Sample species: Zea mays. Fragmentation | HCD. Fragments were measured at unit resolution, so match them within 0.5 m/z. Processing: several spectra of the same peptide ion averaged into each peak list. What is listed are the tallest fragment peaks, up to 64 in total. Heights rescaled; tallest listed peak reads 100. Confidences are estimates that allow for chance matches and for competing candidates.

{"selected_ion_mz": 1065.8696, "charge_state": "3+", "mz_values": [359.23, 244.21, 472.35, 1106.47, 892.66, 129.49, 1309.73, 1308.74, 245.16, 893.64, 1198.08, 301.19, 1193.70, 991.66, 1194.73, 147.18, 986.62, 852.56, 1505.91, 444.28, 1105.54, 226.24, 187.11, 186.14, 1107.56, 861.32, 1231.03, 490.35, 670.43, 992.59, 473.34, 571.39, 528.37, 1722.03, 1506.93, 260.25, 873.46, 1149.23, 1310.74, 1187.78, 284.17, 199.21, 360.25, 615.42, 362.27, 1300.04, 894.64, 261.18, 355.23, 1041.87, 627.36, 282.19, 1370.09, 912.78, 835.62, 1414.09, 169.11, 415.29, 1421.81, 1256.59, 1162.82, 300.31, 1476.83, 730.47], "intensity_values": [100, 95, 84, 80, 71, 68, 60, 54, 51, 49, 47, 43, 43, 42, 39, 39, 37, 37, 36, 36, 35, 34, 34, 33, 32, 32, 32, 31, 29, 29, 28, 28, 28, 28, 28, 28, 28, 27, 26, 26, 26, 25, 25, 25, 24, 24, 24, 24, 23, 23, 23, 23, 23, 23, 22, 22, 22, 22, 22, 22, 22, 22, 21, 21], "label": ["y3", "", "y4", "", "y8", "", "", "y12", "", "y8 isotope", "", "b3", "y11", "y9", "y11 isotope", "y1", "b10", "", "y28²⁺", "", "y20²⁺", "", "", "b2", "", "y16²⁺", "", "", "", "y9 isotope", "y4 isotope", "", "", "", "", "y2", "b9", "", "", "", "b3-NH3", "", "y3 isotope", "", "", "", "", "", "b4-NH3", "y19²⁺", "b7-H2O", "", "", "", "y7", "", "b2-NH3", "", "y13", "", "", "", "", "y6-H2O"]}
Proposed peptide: GQDASGEEVIKPYTPTTLDSDVGSFELVIK, confident, 99%
Molecular formula: C141H223N33O51
Bond coverage: 16 of 29